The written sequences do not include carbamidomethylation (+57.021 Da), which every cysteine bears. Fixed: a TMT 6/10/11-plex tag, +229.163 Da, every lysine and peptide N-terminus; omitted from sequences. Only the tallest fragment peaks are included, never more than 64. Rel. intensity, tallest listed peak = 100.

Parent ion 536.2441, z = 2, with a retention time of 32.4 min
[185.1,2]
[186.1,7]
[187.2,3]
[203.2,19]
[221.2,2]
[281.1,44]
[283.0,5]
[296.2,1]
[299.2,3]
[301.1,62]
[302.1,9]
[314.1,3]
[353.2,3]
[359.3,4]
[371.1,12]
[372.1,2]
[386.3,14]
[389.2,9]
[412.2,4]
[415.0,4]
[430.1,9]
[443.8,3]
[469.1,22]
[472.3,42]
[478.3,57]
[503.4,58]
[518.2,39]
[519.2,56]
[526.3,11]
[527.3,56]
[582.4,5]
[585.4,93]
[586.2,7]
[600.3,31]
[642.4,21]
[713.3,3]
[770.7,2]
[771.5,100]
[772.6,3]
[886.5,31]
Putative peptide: EILGEDS(+79.97) (prob. 0.99)
Precursor error: +0.1 ppm
Matched intensity: 61%
Cleavages seen: 6 of 6
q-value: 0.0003
Protein: Dual specificity mitogen-activated protein kinase kinase 3 (MAP2K3, P46734)
Location: 341-347
Species: Homo sapiens
Neutral mass: 1070.474 Da
Stretches of unproven order: none
Marked peaks:
[185.1,2] <unassigned>
[186.1,7] <y1>
[187.2,3] <unassigned>
[203.2,19] <y2-H3PO4>
[221.2,2] <unassigned>
[281.1,44] <unassigned>
[283.0,5] <y2-H2O>
[296.2,1] <unassigned>
[299.2,3] <unassigned>
[301.1,62] <y2>
[302.1,9] <unassigned>
[314.1,3] <unassigned>
[353.2,3] <unassigned>
[359.3,4] <b1>
[371.1,12] <unassigned>
[372.1,2] <unassigned>
[386.3,14] <unassigned>
[389.2,9] <y4-H3PO4>
[412.2,4] <y3-H2O>
[415.0,4] <unassigned>
[430.1,9] <y3>
[443.8,3] <unassigned>
[469.1,22] <y4-H2O>
[472.3,42] <b2>
[478.3,57] <unassigned>
[503.4,58] <unassigned>
[518.2,39] <unassigned>
[519.2,56] <unassigned>
[526.3,11] <unassigned>
[527.3,56] <parent-H2O^2>
[582.4,5] <unassigned>
[585.4,93] <b3>
[586.2,7] <b3 13C>
[600.3,31] <y5>
[642.4,21] <b4>
[713.3,3] <y6>
[770.7,2] <unassigned>
[771.5,100] <b5>
[772.6,3] <b5 13C>
[886.5,31] <b6>

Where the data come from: Biological source: Homo sapiens. The sample: strain: ALL-5 primary acute lymphoblastic leukemia cells; material: cells (G1 phase, elutriated); health: acute lymphoblastic leukemia; medium: Iscove's Modified Dulbecco's Medium with supplements; extract: phosphopeptide enriched (TiO2 and Fe-NTA). Cleaved with trypsin. The instrument was Orbitrap Fusion Lumos. Fragments were measured at unit resolution, so match them within 0.5 m/z.